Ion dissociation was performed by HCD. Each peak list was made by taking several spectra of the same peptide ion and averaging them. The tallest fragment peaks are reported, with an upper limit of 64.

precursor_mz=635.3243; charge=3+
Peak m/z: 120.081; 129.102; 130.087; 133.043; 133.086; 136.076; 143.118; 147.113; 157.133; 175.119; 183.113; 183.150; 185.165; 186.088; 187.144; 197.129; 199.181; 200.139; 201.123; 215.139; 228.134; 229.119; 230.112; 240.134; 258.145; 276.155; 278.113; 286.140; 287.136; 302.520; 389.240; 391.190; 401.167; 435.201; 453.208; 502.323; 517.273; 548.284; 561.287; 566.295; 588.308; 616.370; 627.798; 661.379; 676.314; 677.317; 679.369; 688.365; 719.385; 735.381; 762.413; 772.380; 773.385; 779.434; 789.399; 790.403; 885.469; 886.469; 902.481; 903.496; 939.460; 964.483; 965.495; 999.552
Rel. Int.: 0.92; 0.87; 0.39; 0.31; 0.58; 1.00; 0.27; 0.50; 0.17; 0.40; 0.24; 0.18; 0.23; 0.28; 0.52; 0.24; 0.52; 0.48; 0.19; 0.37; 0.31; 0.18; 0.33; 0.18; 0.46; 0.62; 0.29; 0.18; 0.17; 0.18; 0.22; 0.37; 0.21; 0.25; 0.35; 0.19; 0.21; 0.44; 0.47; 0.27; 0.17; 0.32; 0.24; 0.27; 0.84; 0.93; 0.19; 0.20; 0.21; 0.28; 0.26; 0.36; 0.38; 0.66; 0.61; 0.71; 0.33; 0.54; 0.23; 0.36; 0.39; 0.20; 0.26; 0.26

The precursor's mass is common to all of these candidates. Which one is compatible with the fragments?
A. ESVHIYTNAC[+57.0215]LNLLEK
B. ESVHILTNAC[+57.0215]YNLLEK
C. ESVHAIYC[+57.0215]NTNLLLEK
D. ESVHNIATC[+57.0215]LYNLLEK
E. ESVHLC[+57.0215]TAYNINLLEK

ESVHILTNAC[+57.0215]YNLLEK, labeled B. Count the b and y ions that match: 8 for A, 11 for B, 5 for C, 7 for D and 7 for E.

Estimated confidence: 99%
Annotation:
y1-H2O	129.102
y1-NH3	130.087
imm(C(cam))	133.043
imm(Y)	136.076
y1	147.113
y2-H2O	258.145
y2	276.155
int(TNA)	287.136
y3	389.240
b4-H2O	435.201
b4	453.208
y4	502.323
b5-H2O	548.284
b5	566.295
y5	616.370
b6	679.369
b7-H2O	762.413
y6	779.434
y7	939.460
b9	965.495